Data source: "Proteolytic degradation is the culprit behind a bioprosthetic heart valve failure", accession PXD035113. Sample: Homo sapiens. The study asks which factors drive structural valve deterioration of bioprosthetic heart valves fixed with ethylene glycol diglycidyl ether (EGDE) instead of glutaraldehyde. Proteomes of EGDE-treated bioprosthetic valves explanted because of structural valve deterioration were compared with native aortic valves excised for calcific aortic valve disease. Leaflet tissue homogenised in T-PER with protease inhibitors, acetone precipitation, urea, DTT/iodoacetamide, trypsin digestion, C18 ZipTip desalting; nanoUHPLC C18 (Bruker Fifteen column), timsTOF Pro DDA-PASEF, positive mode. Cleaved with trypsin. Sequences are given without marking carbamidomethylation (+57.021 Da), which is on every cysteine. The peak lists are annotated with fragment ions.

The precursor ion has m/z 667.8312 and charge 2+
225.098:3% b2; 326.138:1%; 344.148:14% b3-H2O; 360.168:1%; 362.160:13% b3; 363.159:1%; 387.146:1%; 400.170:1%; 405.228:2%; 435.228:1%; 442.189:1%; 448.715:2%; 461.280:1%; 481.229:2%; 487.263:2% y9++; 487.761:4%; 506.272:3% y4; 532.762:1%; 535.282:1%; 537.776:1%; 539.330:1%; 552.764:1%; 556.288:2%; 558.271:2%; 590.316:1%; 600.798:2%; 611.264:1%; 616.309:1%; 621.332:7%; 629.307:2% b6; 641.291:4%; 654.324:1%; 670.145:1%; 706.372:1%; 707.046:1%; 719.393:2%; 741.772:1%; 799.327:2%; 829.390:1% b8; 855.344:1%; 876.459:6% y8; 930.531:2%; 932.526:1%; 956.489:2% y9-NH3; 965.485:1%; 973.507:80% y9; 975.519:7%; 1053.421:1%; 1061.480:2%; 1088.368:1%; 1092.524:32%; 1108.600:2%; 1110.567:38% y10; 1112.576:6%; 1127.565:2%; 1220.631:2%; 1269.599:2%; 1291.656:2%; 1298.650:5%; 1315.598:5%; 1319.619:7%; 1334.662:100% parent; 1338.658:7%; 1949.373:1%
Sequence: SHHPGIAEFPSR
Probability correct: 65%
Other candidates: another sequence or form, 35%
Observed mass: 1333.648 Da